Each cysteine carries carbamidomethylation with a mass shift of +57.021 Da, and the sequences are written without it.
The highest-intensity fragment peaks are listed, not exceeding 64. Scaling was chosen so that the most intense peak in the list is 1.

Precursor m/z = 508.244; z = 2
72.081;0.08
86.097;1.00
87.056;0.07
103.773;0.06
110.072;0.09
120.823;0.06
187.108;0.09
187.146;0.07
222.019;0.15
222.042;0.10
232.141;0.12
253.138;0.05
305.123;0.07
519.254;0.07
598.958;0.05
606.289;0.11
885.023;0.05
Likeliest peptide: [-17.0265]-QALNSSAEGR, highly likely, 90%
PTMs: cyclisation to pyroglutamate on the N-terminus
Bond coverage: 3 of 9
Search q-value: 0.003
Precursor neutral mass: 1014.473 Da
Order not shown by the fragments: Q1-N4, S6-E8, G9-R10
Peak assignments: 86.097 -> imm. L/I | 232.141 -> y2 | 606.289 -> y6 | 87.056 -> imm. N | 519.254 -> y5

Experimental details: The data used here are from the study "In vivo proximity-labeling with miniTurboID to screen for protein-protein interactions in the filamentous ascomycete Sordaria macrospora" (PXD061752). Sample from Sordaria macrospora. Experimental condition: material: mycelium, biotin affinity-enriched proteins; medium: Biomalt maize medium. The peptides result from digestion with trypsin. Recorded on Q Exactive HF. The software merged each recognised isotope cluster into one peak at charge 1.